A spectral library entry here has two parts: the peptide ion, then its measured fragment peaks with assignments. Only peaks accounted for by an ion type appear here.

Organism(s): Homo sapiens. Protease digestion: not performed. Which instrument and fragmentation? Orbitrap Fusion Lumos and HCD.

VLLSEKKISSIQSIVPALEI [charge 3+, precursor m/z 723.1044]
132.102 29 y1
141.102 11 internal PA-CO
169.097 32 internal PA
185.165 27 a2
197.129 42 internal VP
201.123 9 internal LS
213.160 34 b2
243.134 100 y2-H2O
261.145 13 y2
268.166 6 internal VPA
282.181 18 internal PAL
326.244 13 b3
329.182 9 internal SIQ
411.223 30 internal PALE
542.320 23 b5
663.906 6 b12++
698.416 19 b13-H2O++
707.419 28 b13++
754.957 16 b14-H2O++
763.961 31 b14++
804.493 16 b15-H2O++
813.496 39 b15++
888.534 7 b17-H2O++
889.041 10 b17-H2O++ iso1
897.541 24 b17++
911.586 9 b8
954.086 7 b18++
998.617 6 b9
1018.600 7 b19++
1198.742 9 b11
1413.835 9 b13
1625.983 15 b15
Certainty: near certain

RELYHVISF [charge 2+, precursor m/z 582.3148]
110.071 9 immonium H
120.081 3 immonium F
136.076 4 immonium Y
166.086 4 y1
173.129 2 internal IS-CO
185.165 3 internal VI-CO
201.124 6 internal IS
213.160 2 internal VI
237.135 1 internal HV
253.118 12 y2
350.182 100 b5++
366.202 2 y3
399.717 54 b6++
456.259 10 b7++
490.770 10 b8-H2O++
499.775 8 b8++
534.305 2 a4
562.299 23 b4
573.309 1 precursor-H2O++
671.363 3 a5
682.330 1 b5-NH3
699.358 48 b5
770.431 11 a6
798.427 23 b6
883.518 3 a7
911.512 5 b7
Certainty: near certain

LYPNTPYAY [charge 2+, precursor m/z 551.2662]
136.076 100 immonium Y
182.081 92 y1
249.160 49 a2
253.118 29 y2
277.155 13 b2
295.140 14 internal PNT-H2O
313.151 42 internal PNT
332.160 17 internal PYA
513.234 26 y4
561.305 7 a5
573.267 16 internal PNTPY
589.298 7 b5
644.306 7 internal PNTPYA
686.351 7 b6
825.376 9 y7
902.440 8 b8-H2O
903.423 9 b8-NH3
Certainty: near certain

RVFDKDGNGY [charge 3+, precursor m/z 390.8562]
112.087 3 immonium R-NH3
120.081 38 b2-NH3++
136.076 100 immonium Y
145.061 3 internal DG-CO
173.056 4 internal DG
182.081 30 y1
228.182 20 a2
239.103 7 y2
256.177 38 b2
372.195 14 b6-H2O++
375.250 13 a3
381.200 9 b6++
400.706 3 b7-H2O++
403.245 24 b3
409.712 11 b7++
410.166 3 y4
486.238 6 b9-H2O++
495.242 3 b9++
495.742 3 b9++ iso1
501.246 7 b4-NH3
518.272 65 b4
646.368 5 b5
761.393 3 b6
800.405 4 b7-H2O
Certainty: near certain

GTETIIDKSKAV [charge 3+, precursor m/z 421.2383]
131.082 61 a2
141.066 31 b2-H2O
159.076 38 b2
189.124 21 y2
380.731 26 y7++
404.250 19 y4
437.274 25 y8++
487.797 25 y9++
532.345 30 y5
543.314 23 y10-H2O++
647.373 80 y6
760.456 100 y7
873.538 18 y8
Certainty: near certain